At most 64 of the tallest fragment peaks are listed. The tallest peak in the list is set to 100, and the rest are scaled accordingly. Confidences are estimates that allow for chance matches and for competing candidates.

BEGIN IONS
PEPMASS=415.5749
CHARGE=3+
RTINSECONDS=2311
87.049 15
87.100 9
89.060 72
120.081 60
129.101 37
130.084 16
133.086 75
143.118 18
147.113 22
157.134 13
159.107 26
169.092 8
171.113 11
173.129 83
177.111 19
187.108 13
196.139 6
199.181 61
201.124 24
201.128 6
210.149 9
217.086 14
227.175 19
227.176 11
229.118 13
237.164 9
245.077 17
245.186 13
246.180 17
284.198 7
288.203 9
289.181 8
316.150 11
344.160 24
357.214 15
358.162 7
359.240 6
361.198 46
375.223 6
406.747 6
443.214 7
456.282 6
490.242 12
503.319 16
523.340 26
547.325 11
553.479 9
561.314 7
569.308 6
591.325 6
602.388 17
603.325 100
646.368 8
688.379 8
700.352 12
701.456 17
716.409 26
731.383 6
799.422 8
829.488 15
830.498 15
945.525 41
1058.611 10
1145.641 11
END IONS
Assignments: 147.113 is y1 +K, 246.180 is y2 +V, 375.223 is y3 +E, 503.319 is y4 +K, 602.388 is y5 +V, 701.456 is y6 +V, 830.498 is y7 +E, 945.525 is y8 +D, 1058.611 is y9 +L, 1145.641 is y10 +S, 187.108 is b2 +VS, 129.101 is y1-H2O, 130.084 is y1-NH3, 357.214 is y3-H2O, 406.747 is y7-H2O++
Candidate sequences:
- VSLDEVVKEVK (confidence 0.99)
Modifications: none
Molecular formula: C55H97N13O19
Calculated monoisotopic mass: 1243.7024 Da
Mass error: +0.4 ppm
Matched intensity: 21%
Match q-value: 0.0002
Measured neutral mass: 1243.703 Da
Residues the ladder does not order: none

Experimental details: Conditions of this sample: organism: Physcomitrella patens. The digestion used trypsin. The peptides were measured on Q Exactive.